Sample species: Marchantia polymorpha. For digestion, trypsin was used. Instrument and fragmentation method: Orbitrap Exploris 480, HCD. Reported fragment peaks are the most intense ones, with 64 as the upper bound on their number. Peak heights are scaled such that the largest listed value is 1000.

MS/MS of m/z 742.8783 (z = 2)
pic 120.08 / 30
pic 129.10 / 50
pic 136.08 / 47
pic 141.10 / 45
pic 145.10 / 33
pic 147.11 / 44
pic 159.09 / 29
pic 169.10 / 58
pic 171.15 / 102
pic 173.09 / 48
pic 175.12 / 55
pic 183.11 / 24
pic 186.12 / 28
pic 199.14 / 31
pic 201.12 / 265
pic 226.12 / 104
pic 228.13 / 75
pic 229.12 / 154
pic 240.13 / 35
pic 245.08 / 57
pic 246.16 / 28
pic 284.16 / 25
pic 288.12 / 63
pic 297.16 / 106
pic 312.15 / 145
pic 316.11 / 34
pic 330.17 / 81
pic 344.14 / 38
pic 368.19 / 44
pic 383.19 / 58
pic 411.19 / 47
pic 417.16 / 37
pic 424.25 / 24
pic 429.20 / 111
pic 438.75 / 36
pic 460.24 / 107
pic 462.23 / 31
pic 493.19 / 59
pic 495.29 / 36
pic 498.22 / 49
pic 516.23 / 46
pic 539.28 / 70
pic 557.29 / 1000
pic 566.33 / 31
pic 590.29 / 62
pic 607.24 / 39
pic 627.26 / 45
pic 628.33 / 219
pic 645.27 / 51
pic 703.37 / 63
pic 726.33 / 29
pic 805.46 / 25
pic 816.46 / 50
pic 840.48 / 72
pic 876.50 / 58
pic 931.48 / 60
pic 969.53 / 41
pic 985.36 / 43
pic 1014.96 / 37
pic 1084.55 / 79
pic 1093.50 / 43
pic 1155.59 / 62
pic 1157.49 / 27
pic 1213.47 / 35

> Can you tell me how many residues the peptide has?
Peptide length = 14 residues.

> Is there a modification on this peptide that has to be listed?
The answer is no.

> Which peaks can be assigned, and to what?
- y1, 147.11
- y4, 460.24
- y5, 557.29
- y6, 628.33
- y8, 840.48
- y9, 969.53
- y10, 1084.55
- y11, 1155.59
- b2, 229.12
- b3, 330.17
- b5, 516.23
- b6, 645.27
- y1-H2O, 129.10
- y5-H2O, 539.28
- b3-H2O, 312.15
- b4-H2O, 383.19
- b5-H2O, 498.22
- b6-H2O, 627.26
- b7-H2O, 726.33
- a2, 201.12
- internal AP-CO, 141.10
- internal TA-CO, 145.10
- internal AP, 169.10
- internal TA, 173.09
- internal DE, 245.08
- internal TAD, 288.12
- internal ADE, 316.11
- internal DEV, 344.14
- internal PPSE, 411.19
- internal TADE, 417.16

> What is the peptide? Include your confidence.
DLTADEVLAPPSEK (confident)